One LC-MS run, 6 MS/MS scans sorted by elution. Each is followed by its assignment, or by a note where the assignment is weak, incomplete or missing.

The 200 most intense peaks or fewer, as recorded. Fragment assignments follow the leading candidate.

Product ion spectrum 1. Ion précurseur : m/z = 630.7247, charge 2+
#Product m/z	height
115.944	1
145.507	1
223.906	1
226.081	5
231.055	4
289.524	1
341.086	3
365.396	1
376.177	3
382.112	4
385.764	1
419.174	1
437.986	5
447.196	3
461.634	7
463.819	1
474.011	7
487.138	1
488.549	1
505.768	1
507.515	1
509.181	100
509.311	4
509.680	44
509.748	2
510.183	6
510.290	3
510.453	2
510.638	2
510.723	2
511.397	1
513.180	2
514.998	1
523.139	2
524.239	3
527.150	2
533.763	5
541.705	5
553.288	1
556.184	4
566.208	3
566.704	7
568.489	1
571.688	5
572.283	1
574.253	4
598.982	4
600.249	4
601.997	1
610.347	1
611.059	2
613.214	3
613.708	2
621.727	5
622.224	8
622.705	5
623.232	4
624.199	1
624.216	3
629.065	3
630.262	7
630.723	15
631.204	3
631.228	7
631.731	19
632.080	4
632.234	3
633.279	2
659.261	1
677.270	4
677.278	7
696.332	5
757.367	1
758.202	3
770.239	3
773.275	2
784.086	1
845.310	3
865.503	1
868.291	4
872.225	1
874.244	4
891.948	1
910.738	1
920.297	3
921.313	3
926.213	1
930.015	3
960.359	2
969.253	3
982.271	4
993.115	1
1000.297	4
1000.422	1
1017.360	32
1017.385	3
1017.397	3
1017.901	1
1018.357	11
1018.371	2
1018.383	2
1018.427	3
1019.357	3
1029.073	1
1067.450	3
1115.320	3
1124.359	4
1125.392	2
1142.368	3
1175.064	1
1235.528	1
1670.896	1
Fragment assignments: 226.081 b2-H2O, 341.086 internal PY[Phospho], 376.177 y3, 509.181 y8++, 509.680 y8++ isotope, 510.183 y8++ 2nd isotope, 527.150 internal PY[Phospho]GE, 566.208 y9++, 621.727 precursor-H2O++, 630.723 precursor++, 631.228 precursor++ isotope, 659.261 y6-H2O, 677.270 y6, 770.239 b6, 920.297 y7, 982.271 b8-H2O, 1000.297 b8, 1017.360 y8
What it could be:
- ENPY[Phospho]GEDDNK - almost certain
Precursor error: +0.4 ppm
Cleavages seen: 7 of 9
Organism: Homo sapiens
Measured neutral mass: 1259.435 Da

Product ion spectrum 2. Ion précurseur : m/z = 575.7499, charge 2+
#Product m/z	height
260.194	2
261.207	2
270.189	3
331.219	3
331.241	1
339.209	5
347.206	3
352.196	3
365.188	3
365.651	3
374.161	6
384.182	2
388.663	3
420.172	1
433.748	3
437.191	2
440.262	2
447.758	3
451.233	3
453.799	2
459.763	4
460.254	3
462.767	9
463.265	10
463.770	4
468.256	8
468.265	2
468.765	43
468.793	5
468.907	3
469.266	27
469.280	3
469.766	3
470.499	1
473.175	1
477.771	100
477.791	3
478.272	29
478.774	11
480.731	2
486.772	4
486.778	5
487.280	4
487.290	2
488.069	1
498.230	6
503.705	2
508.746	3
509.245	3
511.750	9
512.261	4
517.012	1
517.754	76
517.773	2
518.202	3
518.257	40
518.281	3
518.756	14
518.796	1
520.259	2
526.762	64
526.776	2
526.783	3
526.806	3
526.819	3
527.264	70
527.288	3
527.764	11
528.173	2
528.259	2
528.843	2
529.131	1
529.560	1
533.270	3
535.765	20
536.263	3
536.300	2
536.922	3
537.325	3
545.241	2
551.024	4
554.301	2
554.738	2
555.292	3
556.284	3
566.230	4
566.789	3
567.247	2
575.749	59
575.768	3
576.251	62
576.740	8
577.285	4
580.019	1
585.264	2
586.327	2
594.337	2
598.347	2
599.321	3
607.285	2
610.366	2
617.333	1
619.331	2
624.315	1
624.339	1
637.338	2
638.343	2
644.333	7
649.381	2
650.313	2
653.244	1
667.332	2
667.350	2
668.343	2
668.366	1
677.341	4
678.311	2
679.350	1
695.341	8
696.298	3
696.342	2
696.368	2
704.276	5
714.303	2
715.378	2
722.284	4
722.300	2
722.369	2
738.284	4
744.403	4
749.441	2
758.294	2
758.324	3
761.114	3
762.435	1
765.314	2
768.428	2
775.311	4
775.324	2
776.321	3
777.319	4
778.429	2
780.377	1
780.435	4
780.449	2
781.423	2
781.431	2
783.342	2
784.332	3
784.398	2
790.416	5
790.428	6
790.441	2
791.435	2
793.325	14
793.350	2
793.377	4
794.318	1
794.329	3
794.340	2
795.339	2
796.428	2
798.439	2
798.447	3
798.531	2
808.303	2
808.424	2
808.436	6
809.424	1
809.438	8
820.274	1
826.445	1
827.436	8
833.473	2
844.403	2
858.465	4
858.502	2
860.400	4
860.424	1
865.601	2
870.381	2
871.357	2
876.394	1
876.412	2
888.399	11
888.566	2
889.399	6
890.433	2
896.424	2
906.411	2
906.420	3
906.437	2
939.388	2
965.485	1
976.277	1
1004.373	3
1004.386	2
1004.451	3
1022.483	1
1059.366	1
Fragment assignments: 260.194 y2, 270.189 b2, 339.209 b3-H3PO4, 420.172 b3-NH3, 437.191 b3, 468.256 b4-H3PO4, 487.290 y5-H3PO4, 498.230 y4, 526.762 precursor-H3PO4++, 555.292 b5-H3PO4, 566.230 b4, 567.247 y5-H2O, 575.749 precursor++, 576.251 precursor++ isotope, 585.264 y5, 696.298 y6-H2O, 714.303 y6, 722.284 b6-H3PO4, 783.342 y7-H3PO4, 793.325 b7-H3PO4, 820.274 b6, 896.424 y8-H3PO4, 906.420 b8-H3PO4, 1004.373 b8
What it could be:
- RLS[Phospho]ESS[Phospho]ALK - highly likely
- RLSES[Phospho]S[Phospho]ALK - less likely
These differ only in where the modification sits.
Precursor error: +1.8 ppm
Cleavages seen: 7 of 8
Organism: Homo sapiens
Measured neutral mass: 1149.485 Da

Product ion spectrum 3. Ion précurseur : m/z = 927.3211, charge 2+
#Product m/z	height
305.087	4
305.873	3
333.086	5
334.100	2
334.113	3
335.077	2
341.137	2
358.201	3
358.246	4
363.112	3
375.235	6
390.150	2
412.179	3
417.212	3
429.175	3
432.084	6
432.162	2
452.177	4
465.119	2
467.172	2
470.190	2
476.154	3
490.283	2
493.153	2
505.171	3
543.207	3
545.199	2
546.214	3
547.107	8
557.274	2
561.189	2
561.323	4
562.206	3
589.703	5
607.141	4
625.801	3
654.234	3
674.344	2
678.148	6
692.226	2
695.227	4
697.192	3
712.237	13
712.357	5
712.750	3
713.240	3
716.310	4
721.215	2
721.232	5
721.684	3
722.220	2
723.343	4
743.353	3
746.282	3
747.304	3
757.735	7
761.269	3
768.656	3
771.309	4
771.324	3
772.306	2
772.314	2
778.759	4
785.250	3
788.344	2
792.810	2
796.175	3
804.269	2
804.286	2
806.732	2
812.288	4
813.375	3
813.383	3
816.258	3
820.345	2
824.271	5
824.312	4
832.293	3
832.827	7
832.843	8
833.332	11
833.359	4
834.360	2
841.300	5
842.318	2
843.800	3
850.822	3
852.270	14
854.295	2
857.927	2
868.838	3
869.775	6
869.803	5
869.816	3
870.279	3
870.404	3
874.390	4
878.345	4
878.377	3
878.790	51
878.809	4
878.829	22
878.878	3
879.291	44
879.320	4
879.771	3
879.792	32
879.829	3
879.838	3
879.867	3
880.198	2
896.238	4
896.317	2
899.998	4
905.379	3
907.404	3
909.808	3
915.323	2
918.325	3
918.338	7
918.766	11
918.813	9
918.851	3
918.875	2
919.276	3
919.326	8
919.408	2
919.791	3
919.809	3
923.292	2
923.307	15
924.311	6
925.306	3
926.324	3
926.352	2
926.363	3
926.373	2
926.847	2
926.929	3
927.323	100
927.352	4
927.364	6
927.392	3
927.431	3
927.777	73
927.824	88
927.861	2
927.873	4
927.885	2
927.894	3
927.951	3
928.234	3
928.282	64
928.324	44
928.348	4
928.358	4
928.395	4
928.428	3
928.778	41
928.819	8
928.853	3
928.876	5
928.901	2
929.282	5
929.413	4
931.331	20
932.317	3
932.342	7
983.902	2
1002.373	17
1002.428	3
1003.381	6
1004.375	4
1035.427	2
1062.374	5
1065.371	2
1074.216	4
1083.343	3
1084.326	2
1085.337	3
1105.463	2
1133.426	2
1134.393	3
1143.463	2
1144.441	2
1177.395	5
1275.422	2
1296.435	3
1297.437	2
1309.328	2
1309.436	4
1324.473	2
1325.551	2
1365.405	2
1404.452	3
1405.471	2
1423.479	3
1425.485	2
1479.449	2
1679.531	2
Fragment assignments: 305.087 a3, 333.086 b3, 375.235 y3, 432.162 b4, 561.189 b5, 721.232 b6, 761.269 y12++, 771.309 y6, 772.306 y6 isotope, 772.314 y6 isotope, 824.271 a7, 832.293 y13-H2O++, 833.359 y7-H3PO4, 834.360 y7-H3PO4 isotope, 841.300 y13++, 852.270 b7, 878.345 precursor-H3PO4++, 918.325 precursor-H2O++, 918.813 precursor-NH3++, 923.307 b8, 924.311 b8 isotope, 925.306 b8 2nd isotope, 927.323 precursor++, 931.331 y7, 932.342 y7 isotope, 1002.373 y8, 1003.381 y8 isotope, 1035.427 y9-H3PO4, 1083.343 b9, 1133.426 y9, 1275.422 y10-H2O, 1404.452 y11-H2O, 1679.531 b14
What it could be:
- GDC[Carbamidomethyl]VEC[Carbamidomethyl]MAC[Carbamidomethyl]S[Phospho]DNTVR - more likely than not
- GDC[Carbamidomethyl]VEC[Carbamidomethyl]MAC[Carbamidomethyl]SDNT[Phospho]VR - less likely
These differ only in where the modification sits.
Organism: Homo sapiens
Measured neutral mass: 1852.628 Da

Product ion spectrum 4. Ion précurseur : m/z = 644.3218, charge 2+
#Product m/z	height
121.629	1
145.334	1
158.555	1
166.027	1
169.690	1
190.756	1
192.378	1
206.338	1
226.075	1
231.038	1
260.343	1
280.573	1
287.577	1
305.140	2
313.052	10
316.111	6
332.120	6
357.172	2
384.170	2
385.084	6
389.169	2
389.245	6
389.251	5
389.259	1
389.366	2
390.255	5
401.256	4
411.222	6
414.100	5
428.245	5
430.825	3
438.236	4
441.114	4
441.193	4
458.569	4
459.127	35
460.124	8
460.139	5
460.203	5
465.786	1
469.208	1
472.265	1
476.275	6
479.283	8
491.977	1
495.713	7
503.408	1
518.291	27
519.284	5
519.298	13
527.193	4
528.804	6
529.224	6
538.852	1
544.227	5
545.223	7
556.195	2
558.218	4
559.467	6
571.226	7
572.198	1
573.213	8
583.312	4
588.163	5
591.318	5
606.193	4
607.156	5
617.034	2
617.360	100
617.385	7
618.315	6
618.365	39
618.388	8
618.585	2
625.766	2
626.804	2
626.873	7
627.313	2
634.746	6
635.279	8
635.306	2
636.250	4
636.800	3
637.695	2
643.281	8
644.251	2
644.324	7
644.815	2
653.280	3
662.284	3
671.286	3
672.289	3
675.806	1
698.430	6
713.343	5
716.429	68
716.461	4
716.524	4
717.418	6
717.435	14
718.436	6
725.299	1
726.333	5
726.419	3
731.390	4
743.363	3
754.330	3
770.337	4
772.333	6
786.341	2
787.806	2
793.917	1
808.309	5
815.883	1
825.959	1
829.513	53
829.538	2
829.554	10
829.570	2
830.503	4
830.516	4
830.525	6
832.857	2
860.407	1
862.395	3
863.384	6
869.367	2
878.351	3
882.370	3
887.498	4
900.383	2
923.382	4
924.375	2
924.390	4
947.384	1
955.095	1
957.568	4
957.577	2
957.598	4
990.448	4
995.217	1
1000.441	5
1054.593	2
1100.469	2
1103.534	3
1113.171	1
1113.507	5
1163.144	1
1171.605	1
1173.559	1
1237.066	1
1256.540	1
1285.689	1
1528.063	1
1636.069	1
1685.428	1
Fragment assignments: 313.052 b2-H2O, 389.251 y3, 441.114 b3-H2O, 459.127 b3, 479.283 y8++, 518.291 y4, 519.298 y4 isotope, 617.360 y5, 618.365 y5 isotope, 635.306 precursor-H2O++, 643.281 a5, 644.324 precursor++, 653.280 b5-H2O, 671.286 b5, 672.289 b5 isotope, 698.430 y6-H2O, 716.429 y6, 770.337 b6, 829.513 y7, 882.370 b7-NH3, 957.577 y8, 1000.441 b8, 1113.507 b9
What it could be:
- Y[Phospho]SQLVVETIR - highly likely
- YS[Phospho]QLVVETIR - less likely
These differ only in where the modification sits.
Precursor error: +1.5 ppm
Cleavages seen: 8 of 9
Organism: Homo sapiens
Measured neutral mass: 1286.629 Da

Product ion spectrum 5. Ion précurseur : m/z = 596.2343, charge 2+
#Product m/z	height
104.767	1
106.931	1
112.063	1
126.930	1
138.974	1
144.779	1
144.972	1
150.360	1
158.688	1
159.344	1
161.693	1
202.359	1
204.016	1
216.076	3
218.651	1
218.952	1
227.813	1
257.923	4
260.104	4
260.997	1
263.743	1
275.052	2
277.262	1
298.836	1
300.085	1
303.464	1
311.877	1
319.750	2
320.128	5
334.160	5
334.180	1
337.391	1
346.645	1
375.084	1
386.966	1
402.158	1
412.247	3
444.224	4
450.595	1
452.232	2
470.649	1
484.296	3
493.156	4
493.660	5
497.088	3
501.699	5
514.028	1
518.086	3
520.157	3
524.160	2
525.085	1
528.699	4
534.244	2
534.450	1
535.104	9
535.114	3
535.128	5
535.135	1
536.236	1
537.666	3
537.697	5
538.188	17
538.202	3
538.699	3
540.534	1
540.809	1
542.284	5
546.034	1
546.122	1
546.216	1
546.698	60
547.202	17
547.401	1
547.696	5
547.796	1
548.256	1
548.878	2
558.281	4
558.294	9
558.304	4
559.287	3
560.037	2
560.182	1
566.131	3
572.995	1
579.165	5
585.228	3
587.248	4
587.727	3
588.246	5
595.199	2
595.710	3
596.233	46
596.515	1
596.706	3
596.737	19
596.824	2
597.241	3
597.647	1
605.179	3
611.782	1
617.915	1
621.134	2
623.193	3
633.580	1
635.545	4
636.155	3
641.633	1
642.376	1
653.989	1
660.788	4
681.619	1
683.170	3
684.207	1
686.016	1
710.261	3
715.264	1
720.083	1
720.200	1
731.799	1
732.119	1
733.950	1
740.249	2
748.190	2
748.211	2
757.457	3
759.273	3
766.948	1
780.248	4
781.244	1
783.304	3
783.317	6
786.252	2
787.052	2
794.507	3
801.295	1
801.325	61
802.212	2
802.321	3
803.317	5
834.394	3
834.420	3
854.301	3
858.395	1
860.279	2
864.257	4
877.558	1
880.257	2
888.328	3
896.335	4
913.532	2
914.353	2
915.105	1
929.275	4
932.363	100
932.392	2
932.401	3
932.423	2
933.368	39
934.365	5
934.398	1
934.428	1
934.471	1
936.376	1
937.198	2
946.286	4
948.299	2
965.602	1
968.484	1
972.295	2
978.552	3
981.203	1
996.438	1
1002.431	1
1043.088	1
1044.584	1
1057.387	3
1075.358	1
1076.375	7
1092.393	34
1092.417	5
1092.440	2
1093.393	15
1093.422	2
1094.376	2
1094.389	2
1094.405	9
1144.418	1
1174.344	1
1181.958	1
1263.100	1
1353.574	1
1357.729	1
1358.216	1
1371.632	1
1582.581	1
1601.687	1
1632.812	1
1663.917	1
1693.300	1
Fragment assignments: 260.104 b2, 535.104 internal C[Carbamidomethyl]MY[Phospho], 537.697 y7-H2O++, 538.188 y7-NH3++, 538.202 y7-H2O++ isotope, 538.699 y7-H2O++ 2nd isotope, 546.698 y7++, 547.202 y7++ isotope, 558.294 y4, 587.727 precursor-NH3++, 596.233 precursor++, 596.737 precursor++ isotope, 597.241 precursor++ 2nd isotope, 623.193 internal MY[Phospho]FT, 783.317 y5-H2O, 801.325 y5, 802.321 y5 isotope, 914.353 y6-H2O, 932.363 y6, 1075.358 y7-NH3, 1092.393 y7, 1093.393 y7 isotope, 1094.389 y7 2nd isotope
What it could be:
- VC[Carbamidomethyl]MY[Phospho]FTYK - highly likely
Precursor error: -0.1 ppm
Cleavages seen: 4 of 7
Organism: Homo sapiens
Measured neutral mass: 1190.454 Da

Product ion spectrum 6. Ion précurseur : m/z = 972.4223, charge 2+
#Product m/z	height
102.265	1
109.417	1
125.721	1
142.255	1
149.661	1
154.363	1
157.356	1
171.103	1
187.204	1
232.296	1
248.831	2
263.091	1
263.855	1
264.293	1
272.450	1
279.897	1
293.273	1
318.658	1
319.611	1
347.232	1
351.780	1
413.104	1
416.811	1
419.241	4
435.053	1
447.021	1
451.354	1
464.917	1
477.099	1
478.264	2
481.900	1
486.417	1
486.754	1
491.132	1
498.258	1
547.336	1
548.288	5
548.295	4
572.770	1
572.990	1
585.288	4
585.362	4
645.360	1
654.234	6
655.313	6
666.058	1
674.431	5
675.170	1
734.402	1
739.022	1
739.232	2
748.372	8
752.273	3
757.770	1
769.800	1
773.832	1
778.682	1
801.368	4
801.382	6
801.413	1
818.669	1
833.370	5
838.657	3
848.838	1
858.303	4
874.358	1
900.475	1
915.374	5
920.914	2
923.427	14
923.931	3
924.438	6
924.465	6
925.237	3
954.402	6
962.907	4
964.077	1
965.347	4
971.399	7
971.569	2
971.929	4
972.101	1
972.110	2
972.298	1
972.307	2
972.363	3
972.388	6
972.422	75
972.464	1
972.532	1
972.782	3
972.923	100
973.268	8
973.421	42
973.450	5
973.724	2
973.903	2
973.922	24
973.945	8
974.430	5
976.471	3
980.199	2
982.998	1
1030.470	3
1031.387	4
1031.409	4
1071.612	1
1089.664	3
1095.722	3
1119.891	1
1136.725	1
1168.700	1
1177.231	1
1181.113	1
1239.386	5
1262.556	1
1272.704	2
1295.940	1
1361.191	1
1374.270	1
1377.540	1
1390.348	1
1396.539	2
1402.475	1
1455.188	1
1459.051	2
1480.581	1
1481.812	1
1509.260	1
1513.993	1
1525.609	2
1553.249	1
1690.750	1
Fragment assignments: 419.241 y3, 548.288 y4, 585.288 b6, 748.372 y6, 801.368 b8, 915.374 y7, 923.427 precursor-H3PO4++, 923.931 precursor-H3PO4++ isotope, 924.438 precursor-H3PO4++ 2nd isotope, 972.422 precursor++, 1396.539 b13, 1525.609 b14
What it could be:
- GIGLDESELDS[Phospho]EAELMR - more likely than not
- GIGLDES[Phospho]ELDSEAELMR - less likely
These differ only in where the modification sits.
Organism: Homo sapiens
Measured neutral mass: 1942.830 Da

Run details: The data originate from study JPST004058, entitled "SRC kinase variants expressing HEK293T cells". Sample species: Homo sapiens. Conditions of this sample: strain: HEK293T; material: cell lysate; extract: TiO2 phosphopeptide enrichment. Digested with trypsin.